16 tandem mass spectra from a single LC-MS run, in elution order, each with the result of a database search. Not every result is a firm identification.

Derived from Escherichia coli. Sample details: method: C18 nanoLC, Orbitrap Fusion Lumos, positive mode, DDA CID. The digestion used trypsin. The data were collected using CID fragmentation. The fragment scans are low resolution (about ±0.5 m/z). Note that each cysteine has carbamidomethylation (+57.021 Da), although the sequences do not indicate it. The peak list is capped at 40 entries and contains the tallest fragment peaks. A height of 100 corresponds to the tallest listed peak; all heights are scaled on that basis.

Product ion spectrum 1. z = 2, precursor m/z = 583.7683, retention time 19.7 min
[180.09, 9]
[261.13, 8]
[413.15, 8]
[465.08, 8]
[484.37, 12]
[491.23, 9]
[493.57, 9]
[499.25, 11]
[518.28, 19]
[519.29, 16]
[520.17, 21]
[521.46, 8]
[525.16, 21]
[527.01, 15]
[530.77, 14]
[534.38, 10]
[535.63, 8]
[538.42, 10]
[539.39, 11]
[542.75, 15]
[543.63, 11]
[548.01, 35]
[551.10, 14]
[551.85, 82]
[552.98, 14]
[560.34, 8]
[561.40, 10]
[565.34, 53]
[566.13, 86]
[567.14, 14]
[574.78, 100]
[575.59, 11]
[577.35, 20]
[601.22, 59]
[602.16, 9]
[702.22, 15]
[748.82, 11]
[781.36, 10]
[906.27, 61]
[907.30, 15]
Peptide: LM(+15.99)GM(+15.99)TPTGNGR
How sure: 0.60
Could also be: something else (0.40)
Neutral mass: 1165.522 Da
Matched peaks:
601.22	y6
702.22	y7
906.27	y9
261.13	b2
465.08	b4
566.13	b5
548.01	b5-H2O
574.78	precursor-H2O(2+)
567.14	b5+i
602.16	y6+i
907.30	y9+i

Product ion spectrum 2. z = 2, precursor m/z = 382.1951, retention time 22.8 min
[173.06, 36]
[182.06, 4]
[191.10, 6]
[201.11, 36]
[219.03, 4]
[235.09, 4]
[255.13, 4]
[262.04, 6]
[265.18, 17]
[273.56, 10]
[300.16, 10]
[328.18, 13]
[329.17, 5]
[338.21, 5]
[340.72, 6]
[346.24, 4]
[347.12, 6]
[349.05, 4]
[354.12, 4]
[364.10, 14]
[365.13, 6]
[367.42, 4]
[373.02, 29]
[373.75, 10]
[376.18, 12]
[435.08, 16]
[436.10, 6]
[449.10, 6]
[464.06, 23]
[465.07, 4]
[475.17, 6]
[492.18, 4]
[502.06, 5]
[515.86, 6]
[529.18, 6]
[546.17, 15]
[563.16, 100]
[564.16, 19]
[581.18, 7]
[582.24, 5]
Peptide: SLVSDDK
How sure: 0.50
Could also be: something else (0.50)
Neutral mass: 762.376 Da
Matched peaks:
262.04	y2
464.06	y4
563.16	y5
201.11	b2
300.16	b3
502.06	b5
546.17	y5-NH3
173.06	a2
373.02	precursor-H2O(2+)
465.07	y4+i
564.16	y5+i

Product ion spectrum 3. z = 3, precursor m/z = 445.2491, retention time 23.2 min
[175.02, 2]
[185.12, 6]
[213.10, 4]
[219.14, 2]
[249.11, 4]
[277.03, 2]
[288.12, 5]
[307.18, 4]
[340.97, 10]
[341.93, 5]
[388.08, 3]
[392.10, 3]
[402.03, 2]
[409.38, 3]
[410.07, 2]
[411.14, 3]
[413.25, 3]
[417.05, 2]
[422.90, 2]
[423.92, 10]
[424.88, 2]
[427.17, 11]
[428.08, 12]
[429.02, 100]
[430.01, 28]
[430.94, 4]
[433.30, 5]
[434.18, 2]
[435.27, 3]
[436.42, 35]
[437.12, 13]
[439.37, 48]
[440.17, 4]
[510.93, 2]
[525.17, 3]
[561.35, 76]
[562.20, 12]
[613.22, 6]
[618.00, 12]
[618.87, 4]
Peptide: VLTNSETNSIKK
How sure: 0.80
Could also be: something else (0.20)
Neutral mass: 1332.725 Da
Matched peaks:
510.93	y9(2+)
340.97	y9(3+)
561.35	y10(2+)
618.00	y11(2+)
213.10	b2
428.08	b4
185.12	a2
439.37	precursor-H2O(3+)

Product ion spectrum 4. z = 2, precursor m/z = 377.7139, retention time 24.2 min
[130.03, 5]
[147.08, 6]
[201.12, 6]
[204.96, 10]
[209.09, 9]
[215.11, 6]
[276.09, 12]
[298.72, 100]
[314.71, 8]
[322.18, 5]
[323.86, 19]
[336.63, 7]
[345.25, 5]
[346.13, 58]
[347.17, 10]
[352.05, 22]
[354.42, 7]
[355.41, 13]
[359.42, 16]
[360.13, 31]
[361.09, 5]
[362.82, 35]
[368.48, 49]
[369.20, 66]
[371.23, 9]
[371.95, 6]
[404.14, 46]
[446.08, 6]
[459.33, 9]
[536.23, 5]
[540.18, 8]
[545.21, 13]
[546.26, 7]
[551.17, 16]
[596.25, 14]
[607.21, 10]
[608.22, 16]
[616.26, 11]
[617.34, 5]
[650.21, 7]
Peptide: HALSQAK
How sure: 0.45
Could also be: something else (0.55)
Neutral mass: 753.413 Da
Matched peaks:
147.08	y1
346.13	y3
209.09	b2
322.18	b3
608.22	b6
130.03	y1-NH3
201.12	y2-NH3
368.48	precursor-H2O(2+)

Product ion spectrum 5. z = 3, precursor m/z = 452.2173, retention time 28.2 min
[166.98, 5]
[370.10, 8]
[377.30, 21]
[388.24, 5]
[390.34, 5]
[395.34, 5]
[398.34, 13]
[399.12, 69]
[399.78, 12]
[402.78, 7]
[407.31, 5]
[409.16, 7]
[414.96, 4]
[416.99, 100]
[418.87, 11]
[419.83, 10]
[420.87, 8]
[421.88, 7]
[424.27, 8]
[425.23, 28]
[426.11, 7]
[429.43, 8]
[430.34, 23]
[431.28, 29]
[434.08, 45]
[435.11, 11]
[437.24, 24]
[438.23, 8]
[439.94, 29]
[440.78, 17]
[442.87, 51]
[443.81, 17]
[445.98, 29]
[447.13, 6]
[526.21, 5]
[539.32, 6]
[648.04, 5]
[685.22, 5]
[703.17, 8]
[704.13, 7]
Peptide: unassigned
Neutral mass: 1353.630 Da

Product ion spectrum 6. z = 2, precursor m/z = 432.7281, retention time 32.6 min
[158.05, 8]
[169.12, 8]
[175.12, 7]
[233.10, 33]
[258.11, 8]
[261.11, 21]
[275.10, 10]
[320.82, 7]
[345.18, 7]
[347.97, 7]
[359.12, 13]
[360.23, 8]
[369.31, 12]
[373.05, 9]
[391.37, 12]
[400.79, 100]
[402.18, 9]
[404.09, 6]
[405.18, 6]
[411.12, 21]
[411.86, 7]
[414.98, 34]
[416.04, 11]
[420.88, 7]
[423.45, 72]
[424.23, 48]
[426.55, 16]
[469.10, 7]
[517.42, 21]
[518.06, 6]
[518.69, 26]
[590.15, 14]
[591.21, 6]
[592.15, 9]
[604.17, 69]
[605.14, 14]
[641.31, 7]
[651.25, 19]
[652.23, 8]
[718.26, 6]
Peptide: M(+15.99)LSLEQK
How sure: 0.95
Could also be: none
Molecular formula: C36H65N9O13S
Monoisotopic mass: 863.4423 Da
Neutral mass: 863.442 Da
Matched peaks:
275.10	y2
404.09	y3
517.42	y4
604.17	y5
359.12	y6(2+)
261.11	b2
347.97	b3
590.15	b5
718.26	b6
258.11	y2-NH3
233.10	a2
423.45	precursor-H2O(2+)
591.21	b5+i
605.14	y5+i

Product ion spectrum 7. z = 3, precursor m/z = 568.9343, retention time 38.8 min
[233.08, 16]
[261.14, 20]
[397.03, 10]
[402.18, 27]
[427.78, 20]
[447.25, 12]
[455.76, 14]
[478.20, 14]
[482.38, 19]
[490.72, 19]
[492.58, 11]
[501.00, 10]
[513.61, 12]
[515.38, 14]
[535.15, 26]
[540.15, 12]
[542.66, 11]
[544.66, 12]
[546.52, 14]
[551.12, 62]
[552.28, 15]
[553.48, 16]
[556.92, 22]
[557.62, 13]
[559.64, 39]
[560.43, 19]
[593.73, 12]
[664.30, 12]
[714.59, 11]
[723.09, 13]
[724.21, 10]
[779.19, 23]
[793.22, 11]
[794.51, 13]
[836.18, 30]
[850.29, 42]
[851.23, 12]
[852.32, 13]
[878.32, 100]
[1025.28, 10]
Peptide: no confident match
Neutral mass: 1703.781 Da

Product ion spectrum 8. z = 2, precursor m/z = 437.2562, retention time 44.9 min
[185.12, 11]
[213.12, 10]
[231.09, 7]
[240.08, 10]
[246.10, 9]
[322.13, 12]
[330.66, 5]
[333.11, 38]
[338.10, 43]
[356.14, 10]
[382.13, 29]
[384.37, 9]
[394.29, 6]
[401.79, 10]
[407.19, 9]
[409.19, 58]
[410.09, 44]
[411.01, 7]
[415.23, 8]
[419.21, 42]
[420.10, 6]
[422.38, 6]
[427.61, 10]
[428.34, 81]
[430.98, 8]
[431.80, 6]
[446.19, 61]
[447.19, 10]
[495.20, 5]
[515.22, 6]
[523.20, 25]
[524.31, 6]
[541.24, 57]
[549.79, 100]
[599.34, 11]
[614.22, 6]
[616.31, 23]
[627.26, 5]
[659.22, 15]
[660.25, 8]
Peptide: EQGLLSVK
How sure: 0.80
Could also be: something else (0.20)
Neutral mass: 872.498 Da
Matched peaks:
246.10	y2
333.11	y3
446.19	y4
616.31	y6
541.24	b5
599.34	y6-NH3
240.08	b2-H2O
523.20	b5-H2O
428.34	precursor-H2O(2+)
447.19	y4+i

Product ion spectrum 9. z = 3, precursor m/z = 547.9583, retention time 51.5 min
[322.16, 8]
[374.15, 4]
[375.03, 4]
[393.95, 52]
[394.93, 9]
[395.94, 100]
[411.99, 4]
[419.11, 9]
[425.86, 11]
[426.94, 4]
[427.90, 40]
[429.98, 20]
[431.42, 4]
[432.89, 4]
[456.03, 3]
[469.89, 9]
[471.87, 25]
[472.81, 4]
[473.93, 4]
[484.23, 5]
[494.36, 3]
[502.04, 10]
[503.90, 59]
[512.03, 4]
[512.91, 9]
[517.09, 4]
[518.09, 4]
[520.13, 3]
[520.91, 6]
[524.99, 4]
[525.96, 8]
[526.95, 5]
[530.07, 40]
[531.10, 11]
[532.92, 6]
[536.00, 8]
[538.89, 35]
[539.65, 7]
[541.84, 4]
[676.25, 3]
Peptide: not identified
Neutral mass: 1640.853 Da

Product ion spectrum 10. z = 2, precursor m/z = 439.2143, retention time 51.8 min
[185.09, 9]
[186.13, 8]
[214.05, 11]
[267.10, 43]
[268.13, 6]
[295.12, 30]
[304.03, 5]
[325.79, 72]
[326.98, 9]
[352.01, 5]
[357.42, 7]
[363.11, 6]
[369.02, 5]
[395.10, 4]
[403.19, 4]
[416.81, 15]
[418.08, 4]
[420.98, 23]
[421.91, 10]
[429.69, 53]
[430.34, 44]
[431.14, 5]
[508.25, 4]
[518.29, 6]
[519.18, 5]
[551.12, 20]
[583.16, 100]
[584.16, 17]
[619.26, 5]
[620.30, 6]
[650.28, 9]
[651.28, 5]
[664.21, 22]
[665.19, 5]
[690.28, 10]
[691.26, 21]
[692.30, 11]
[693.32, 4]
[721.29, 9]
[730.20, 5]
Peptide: FFGYTSR
How sure: 0.55
Could also be: something else (0.45)
Neutral mass: 876.414 Da
Matched peaks:
363.11	y3
583.16	y5
730.20	y6
295.12	b2
352.01	b3
508.25	y4-H2O
267.10	a2
430.34	precursor-H2O(2+)
584.16	y5+i

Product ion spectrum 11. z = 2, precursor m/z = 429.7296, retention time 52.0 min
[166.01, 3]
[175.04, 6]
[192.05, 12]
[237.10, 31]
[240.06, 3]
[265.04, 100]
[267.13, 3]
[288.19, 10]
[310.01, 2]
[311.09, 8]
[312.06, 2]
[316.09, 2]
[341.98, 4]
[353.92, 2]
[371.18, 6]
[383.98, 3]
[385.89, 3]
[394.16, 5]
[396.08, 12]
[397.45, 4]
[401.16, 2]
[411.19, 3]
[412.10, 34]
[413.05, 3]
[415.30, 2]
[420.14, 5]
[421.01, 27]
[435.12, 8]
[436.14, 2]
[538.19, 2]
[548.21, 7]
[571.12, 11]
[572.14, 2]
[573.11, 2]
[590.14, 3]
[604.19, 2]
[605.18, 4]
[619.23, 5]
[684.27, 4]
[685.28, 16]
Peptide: (-17.03)-QQALM(+15.99)LR
How sure: 0.65
Could also be: something else (0.35)
Neutral mass: 857.445 Da
Matched peaks:
175.04	y1
288.19	y2
435.12	y3
548.21	y4
619.23	y5
240.06	b2
311.09	b3
571.12	b5
684.27	b6
396.08	a4
436.14	y3+i
572.14	b5+i

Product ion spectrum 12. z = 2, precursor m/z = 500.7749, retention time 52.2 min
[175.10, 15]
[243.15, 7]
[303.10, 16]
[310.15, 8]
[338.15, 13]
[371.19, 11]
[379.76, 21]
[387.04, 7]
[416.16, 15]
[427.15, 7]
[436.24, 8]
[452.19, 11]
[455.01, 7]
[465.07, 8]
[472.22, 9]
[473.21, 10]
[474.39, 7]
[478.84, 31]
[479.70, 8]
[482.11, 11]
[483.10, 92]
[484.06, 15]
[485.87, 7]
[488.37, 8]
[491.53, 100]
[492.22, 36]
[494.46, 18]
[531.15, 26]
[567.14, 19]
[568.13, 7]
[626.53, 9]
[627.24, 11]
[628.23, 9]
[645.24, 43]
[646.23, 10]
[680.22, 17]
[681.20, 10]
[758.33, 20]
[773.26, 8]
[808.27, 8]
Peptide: ELLNDLQR
How sure: 0.99
Could also be: none
Molecular formula: C42H73N13O15
Monoisotopic mass: 999.5349 Da
Neutral mass: 999.535 Da
Matched peaks:
175.10	y1
303.10	y2
416.16	y3
531.15	y4
645.24	y5
758.33	y6
379.76	y6(2+)
436.24	y7(2+)
243.15	b2
627.24	y5-H2O
427.15	y7-H2O(2+)
338.15	b3-H2O
452.19	b4-H2O
567.14	b5-H2O
680.22	b6-H2O
808.27	b7-H2O
491.53	precursor-H2O(2+)
646.23	y5+i
681.20	b6-H2O+i

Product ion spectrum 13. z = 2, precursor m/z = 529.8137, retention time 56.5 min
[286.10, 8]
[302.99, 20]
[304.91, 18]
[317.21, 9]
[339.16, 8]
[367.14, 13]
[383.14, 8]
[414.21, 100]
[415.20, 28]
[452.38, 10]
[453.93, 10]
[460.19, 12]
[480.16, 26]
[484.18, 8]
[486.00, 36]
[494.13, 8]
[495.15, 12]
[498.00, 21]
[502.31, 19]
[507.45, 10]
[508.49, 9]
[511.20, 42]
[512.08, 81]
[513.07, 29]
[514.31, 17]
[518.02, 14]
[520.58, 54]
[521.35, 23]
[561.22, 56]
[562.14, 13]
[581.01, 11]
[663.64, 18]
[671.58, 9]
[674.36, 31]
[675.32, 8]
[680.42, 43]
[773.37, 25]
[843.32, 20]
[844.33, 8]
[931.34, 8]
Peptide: EGVVITTLAR
How sure: 0.85
Could also be: something else (0.15)
Molecular formula: C46H83N13O15
Monoisotopic mass: 1057.6132 Da
Neutral mass: 1057.613 Da
Matched peaks:
460.19	y4
561.22	y5
674.36	y6
773.37	y7
286.10	b3
367.14	b4-H2O
480.16	b5-H2O
520.58	precursor-H2O(2+)
562.14	y5+i
675.32	y6+i

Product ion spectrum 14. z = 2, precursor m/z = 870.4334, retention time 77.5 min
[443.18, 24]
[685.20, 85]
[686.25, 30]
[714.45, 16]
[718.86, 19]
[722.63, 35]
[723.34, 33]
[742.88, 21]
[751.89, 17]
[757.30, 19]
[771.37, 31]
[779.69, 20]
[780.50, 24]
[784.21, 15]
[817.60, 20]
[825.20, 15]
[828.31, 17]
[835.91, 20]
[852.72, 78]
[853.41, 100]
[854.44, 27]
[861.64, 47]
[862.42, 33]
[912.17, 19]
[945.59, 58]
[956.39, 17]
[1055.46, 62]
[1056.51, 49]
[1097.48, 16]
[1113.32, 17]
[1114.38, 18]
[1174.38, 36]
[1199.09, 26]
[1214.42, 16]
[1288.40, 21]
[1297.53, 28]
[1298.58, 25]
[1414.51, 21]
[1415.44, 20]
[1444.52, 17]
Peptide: no confident match
Neutral mass: 1738.852 Da

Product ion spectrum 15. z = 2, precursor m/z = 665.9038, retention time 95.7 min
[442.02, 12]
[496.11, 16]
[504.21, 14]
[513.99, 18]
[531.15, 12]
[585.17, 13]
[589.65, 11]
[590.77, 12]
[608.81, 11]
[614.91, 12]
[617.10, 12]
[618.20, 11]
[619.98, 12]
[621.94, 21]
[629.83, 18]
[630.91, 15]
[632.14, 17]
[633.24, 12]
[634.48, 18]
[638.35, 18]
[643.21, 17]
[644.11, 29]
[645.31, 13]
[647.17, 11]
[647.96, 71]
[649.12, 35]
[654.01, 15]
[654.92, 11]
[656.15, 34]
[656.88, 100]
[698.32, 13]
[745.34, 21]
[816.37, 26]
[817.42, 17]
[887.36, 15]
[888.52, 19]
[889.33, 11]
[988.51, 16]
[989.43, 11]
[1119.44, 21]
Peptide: unknown
Neutral mass: 1329.793 Da

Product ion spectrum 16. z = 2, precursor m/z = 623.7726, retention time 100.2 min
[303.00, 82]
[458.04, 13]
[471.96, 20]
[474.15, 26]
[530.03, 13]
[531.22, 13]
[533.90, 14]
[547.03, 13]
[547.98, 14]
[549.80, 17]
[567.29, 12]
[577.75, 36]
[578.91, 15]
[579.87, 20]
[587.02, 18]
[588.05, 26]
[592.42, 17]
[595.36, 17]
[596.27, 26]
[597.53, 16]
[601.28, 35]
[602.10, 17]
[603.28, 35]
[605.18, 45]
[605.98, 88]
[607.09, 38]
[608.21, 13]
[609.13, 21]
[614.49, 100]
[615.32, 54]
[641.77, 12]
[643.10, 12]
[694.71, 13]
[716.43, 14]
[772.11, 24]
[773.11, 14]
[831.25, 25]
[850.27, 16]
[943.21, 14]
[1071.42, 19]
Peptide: no confident match
Neutral mass: 1245.531 Da